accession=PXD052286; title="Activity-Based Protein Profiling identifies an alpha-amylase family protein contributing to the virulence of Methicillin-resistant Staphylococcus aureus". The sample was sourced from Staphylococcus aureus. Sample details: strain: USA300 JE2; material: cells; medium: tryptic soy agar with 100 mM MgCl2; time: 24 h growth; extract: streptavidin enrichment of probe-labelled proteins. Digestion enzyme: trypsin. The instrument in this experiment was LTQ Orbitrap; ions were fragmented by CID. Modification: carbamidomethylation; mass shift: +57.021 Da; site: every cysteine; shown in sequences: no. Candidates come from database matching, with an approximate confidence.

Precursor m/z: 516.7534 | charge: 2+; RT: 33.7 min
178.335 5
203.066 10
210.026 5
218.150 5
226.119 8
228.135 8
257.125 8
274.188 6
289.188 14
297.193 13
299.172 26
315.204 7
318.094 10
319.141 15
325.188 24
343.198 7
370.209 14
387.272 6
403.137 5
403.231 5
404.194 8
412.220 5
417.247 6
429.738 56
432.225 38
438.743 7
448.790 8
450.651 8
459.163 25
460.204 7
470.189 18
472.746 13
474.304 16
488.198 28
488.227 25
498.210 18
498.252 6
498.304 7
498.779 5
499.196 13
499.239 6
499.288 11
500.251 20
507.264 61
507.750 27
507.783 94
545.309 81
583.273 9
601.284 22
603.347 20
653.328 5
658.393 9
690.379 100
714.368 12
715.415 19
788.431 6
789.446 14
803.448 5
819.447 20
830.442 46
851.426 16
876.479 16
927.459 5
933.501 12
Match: SDDGLILHY
Assignment confidence: 99%
Mass error: -0.1 ppm
Intensity explained: 32%
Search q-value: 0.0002
Termini: one end was not made by the enzyme
Order not shown by the fragments: S1-D2
Identified fragments:
203.066 b2
318.094 b3
319.141 y2
432.225 y3
460.204 a5
470.189 b5-H2O
488.198 b5
507.750 p-H2O²⁺
545.309 y4
583.273 b6-H2O
601.284 b6
658.393 y5
714.368 b7
715.415 y6
830.442 y7
851.426 b8
927.459 y8-H2O